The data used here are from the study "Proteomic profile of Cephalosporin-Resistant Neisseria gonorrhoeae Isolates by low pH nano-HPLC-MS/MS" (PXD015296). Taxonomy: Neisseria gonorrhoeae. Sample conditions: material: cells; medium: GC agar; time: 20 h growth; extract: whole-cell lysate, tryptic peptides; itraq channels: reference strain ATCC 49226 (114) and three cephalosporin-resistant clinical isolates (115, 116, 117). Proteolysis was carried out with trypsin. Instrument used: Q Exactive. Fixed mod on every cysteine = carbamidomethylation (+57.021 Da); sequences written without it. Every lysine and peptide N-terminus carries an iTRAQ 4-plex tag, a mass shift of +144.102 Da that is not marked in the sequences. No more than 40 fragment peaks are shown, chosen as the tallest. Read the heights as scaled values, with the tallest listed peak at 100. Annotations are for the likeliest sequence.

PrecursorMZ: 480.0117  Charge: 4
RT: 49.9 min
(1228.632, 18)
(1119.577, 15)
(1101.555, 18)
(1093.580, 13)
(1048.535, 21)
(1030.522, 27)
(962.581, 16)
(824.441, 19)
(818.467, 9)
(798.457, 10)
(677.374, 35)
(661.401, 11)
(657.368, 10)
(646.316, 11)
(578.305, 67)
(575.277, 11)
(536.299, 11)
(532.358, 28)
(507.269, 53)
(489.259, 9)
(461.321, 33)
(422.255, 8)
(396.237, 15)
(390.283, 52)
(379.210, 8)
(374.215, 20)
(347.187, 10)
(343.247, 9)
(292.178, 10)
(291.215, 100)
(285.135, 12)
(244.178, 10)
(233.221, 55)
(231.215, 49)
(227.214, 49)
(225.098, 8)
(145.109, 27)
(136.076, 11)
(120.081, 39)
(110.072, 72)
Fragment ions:
immonium H: 110.072
immonium F: 120.081
cleaved tag: 145.109
HS internal: 225.098
FH internal: 285.135
y1+: 291.215
b1+: 292.178
b2+: 379.210
y2+: 390.283
y3+: 461.321
b3-H2O+: 489.259
b3+: 507.269
y4+: 532.358
b4+: 578.305
y5+: 661.401
b5+: 677.374
y6+: 798.457
b6+: 824.441
b8-H2O+: 1030.522
b8+: 1048.535
y9+: 1093.580
b9-H2O+: 1101.555
b9+: 1119.577
Peptide candidates:
- FSQAVFHSAHEAAVK (prob. 99%)
PTMs: only the fixed ones; Formula: C82[13C]6H133N23[15N]2O23; Mass error: +1.5 ppm; Share of listed intensity explained: 68%; Protein: Probable cytosol aminopeptidase (pepA, A0A1D3FVX5); Measured neutral mass: 1916.018 Da